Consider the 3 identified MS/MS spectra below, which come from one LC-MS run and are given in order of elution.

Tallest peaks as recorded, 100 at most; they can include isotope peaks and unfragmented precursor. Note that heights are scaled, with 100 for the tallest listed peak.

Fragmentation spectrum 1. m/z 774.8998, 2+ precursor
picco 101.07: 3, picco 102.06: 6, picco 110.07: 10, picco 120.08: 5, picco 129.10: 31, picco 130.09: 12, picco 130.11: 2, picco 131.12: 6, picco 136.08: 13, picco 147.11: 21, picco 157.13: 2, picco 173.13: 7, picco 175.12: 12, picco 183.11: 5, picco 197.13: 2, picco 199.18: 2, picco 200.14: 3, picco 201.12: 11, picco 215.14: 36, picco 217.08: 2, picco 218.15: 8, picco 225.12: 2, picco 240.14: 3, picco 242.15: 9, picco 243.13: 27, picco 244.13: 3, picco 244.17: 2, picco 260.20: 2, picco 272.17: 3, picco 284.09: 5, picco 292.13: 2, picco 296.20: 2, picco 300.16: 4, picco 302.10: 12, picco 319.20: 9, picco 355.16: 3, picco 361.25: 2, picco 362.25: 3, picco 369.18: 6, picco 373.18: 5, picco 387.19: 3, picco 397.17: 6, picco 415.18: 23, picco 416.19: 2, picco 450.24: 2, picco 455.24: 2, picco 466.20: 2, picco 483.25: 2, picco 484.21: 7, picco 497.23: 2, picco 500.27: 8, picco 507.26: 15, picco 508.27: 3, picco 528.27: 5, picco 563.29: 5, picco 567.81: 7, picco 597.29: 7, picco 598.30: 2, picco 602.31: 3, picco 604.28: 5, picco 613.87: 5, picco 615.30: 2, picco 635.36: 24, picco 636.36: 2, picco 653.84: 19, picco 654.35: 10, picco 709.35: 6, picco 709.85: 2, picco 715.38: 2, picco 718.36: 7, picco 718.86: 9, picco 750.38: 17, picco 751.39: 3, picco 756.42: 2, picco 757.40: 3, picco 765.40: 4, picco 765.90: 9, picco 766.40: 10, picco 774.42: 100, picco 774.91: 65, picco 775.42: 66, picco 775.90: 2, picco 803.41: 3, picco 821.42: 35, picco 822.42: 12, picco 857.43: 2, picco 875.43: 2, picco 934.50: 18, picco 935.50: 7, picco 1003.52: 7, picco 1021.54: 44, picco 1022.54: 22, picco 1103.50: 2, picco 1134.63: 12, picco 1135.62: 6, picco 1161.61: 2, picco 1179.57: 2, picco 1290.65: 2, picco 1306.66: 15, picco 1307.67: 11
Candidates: {"LEGDLSLADKGMTAK": "almost certain, 99%"}
Chemical formula: C65H113N17O24S
Calculated mass: 1547.7865 Da
Explained intensity: 58%
Annotation:
102.06	E immonium
129.10	y(1)-H2O
130.09	y(1)-NH3
130.11	y(1)-H2O 13C
147.11	y(1)
200.14	y(2)-H2O
201.12	y(2)-NH3
215.14	a(2)
218.15	y(2)
225.12	b(2)-H2O
243.13	b(2)
284.09	internal EGD-H2O
300.16	b(3)
302.10	internal EGD
319.20	y(3)
387.19	a(4)
397.17	b(4)-H2O
415.18	b(4)
416.19	b(4) 13C
450.24	y(4)
500.27	a(5)
507.26	y(5)
528.27	b(5)
567.81	y(11)++
597.29	b(6)-H2O
598.30	b(6)-H2O 13C
615.30	b(6)
635.36	y(6)
636.36	y(6) 13C
653.84	y(13)++
654.35	y(13)++ 13C
709.35	y(14)-H2O++
709.85	y(14)-H2O++ 13C
718.36	y(14)++
718.86	y(14)++ 13C
750.38	y(7)
751.39	y(7) 13C
765.90	parent-H2O++
766.40	parent-NH3++
803.41	y(8)-H2O
821.42	y(8)
822.42	y(8) 13C
934.50	y(9)
935.50	y(9) 13C
1003.52	y(10)-H2O
1021.54	y(10)
1022.54	y(10) 13C
1134.63	y(11)
1306.66	y(13)
1307.67	y(13) 13C

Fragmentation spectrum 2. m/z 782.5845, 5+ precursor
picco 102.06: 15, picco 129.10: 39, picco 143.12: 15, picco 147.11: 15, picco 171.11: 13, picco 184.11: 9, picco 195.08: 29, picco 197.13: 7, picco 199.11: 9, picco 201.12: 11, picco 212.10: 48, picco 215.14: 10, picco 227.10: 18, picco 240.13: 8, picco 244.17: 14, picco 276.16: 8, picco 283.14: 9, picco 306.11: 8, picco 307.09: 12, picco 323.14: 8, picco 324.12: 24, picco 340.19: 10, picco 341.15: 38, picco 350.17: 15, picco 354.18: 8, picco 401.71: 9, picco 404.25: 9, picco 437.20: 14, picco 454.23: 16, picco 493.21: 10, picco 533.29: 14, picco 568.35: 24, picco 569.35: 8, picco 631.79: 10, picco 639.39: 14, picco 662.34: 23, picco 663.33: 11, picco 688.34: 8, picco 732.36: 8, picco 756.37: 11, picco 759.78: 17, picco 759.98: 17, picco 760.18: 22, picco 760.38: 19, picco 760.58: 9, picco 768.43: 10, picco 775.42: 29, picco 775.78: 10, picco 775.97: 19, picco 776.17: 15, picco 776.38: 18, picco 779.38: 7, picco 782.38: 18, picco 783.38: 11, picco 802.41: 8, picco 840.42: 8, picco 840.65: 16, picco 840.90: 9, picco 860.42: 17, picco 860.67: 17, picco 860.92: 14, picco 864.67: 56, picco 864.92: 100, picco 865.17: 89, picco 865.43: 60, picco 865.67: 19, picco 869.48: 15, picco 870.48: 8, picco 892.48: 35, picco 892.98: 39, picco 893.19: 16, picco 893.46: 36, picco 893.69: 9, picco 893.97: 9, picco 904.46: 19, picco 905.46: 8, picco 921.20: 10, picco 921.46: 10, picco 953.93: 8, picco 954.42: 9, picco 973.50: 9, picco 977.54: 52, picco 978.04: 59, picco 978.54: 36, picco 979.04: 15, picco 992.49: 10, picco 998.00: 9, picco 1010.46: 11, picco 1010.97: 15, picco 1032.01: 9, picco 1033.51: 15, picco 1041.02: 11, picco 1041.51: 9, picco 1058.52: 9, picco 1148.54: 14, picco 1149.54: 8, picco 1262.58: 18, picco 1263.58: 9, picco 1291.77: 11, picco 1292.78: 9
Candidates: {"NPELPNAAQAQKEEQLKIDEAESLNDEELEEKEK": "almost certain, 99%"}
Chemical formula: C164H266N44O66
Calculated mass: 3907.8811 Da
Explained intensity: 34%
Annotation:
102.06	E immonium
129.10	y(1)-H2O
147.11	y(1)
184.11	a(2)
195.08	b(2)-NH3
212.10	b(2)
276.16	y(2)
283.14	internal PNA
323.14	b(3)-H2O
324.12	b(3)-NH3
340.19	internal PEL
341.15	b(3)
354.18	internal PNAA
404.25	y(3)
437.20	b(4)-NH3
454.23	b(4)
533.29	y(4)
631.79	y(10)++
662.34	y(5)
688.34	y(11)++
759.78	y(33)^5
759.98	y(33)^5 13C
760.18	y(33)^5 13C2
760.38	y(33)^5 13C3
775.42	y(6)
904.46	y(7)
905.46	y(7) 13C
953.93	y(16)++
954.42	y(16)++ 13C
1010.46	y(17)++
1010.97	y(17)++ 13C
1033.51	y(8)
1058.52	y(27)+++
1148.54	y(9)
1149.54	y(9) 13C
1262.58	y(10)
1263.58	y(10) 13C

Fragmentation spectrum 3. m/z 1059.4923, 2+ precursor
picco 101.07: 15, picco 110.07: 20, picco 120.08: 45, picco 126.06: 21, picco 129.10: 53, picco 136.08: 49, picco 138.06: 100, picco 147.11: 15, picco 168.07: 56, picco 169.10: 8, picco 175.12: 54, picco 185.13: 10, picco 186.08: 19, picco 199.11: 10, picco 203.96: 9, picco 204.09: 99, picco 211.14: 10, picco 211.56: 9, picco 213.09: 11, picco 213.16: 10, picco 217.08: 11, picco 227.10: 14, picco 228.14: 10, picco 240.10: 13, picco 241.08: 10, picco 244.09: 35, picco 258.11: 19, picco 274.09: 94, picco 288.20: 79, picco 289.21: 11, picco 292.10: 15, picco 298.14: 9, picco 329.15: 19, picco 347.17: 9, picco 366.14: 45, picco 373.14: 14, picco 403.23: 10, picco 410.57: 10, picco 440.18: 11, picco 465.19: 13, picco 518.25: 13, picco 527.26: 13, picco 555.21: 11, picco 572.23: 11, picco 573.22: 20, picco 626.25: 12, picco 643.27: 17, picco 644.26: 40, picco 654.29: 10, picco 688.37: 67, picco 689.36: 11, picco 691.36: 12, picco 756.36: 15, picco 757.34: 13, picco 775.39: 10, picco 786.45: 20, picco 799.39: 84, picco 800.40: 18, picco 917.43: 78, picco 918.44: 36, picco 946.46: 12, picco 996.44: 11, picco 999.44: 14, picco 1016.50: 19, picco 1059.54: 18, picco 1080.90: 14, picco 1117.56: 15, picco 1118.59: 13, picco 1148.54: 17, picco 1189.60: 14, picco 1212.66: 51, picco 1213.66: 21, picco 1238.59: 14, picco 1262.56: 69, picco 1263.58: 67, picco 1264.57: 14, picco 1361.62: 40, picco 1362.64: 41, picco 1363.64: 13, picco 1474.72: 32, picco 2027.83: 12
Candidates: {"DQQ[Deamidated]EAALVDMVNDGVEDLR": "highly likely, 90%"}
Chemical formula: C86H140N24O36S
Calculated mass: 2116.9583 Da
Explained intensity: 30%
Annotation:
101.07	Q immonium
175.12	y(1)
244.09	b(2)
288.20	y(2)
289.21	y(2) 13C
329.15	internal VND
373.14	b(3)
403.23	y(3)
555.21	b(5)-H2O
573.22	b(5)
626.25	b(6)-H2O
644.26	b(6)
688.37	y(6)
757.34	b(7)
917.43	y(8)
1016.50	y(9)
1262.56	y(11)
1361.62	y(12)
1474.72	y(13)

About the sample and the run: The sample derives from Homo sapiens. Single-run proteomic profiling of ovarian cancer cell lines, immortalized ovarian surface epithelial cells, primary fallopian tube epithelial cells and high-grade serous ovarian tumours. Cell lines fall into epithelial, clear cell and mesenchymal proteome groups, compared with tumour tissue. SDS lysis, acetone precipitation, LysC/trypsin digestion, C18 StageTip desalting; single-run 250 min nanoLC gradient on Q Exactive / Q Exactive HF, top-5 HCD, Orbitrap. Proteolysis was carried out with trypsin. How were the ions fragmented? By HCD.